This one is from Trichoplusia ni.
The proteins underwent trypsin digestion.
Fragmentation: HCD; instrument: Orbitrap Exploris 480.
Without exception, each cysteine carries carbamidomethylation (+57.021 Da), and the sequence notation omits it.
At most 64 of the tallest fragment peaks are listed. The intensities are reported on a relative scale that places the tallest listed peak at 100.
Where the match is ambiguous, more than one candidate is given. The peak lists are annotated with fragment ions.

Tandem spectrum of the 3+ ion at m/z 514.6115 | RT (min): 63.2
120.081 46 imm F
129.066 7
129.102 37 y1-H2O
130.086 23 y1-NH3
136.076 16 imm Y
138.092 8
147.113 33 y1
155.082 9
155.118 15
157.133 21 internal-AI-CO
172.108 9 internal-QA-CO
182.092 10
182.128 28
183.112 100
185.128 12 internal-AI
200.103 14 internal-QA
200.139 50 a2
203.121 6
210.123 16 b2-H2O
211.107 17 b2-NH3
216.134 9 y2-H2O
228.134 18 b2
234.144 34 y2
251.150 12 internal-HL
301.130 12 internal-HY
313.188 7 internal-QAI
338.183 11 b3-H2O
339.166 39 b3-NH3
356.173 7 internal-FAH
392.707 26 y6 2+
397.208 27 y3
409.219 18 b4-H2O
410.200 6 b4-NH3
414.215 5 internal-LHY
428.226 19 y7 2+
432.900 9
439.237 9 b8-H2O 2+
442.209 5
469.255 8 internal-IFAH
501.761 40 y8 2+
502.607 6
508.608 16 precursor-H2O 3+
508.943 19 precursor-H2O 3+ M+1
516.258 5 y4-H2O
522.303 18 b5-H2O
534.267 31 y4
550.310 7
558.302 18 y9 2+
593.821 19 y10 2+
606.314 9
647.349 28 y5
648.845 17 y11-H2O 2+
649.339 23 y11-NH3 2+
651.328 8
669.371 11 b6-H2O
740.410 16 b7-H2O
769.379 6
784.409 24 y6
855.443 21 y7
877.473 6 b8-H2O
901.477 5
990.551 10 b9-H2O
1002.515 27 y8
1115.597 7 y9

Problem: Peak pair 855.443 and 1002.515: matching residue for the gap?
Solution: The two peaks differ by 147.072; this matches phenylalanine (F), residue mass 147.068.

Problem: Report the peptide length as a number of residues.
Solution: 13 amino acid residues.

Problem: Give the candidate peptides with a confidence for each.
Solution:
  QVQAIFAHLHYSK	99%

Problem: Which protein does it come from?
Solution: ubiquitinyl hydrolase 1 (LOC113492721, A0A7E5VD15), residues 1610 to 1622.